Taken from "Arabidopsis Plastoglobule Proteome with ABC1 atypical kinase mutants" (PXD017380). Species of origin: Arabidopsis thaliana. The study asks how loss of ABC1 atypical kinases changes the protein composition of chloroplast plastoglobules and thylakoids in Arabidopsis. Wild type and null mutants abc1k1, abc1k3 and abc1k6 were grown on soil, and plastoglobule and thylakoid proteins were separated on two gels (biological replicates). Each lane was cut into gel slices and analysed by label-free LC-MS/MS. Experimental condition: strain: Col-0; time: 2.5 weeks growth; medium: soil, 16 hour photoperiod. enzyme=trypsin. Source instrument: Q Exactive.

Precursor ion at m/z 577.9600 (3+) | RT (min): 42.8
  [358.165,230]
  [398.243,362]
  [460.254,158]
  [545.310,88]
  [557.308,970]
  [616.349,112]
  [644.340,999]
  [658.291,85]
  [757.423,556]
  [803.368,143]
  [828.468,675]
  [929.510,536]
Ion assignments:
  460.254 y4
  557.308 y5
  644.340 y6
  757.423 y7
  828.468 y8
  929.510 y9
  358.165 b3
  803.368 b7
Peptide call: DLEMSNLTALSPLDGR (strong, 90%)
Modified residues: none; Molecular formula: C72H122N20O27S; Bond coverage: 7 of 15; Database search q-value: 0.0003; Precursor neutral mass: 1730.858 Da; Stretches of unproven order: D1-E3, M4-L7, L13-R16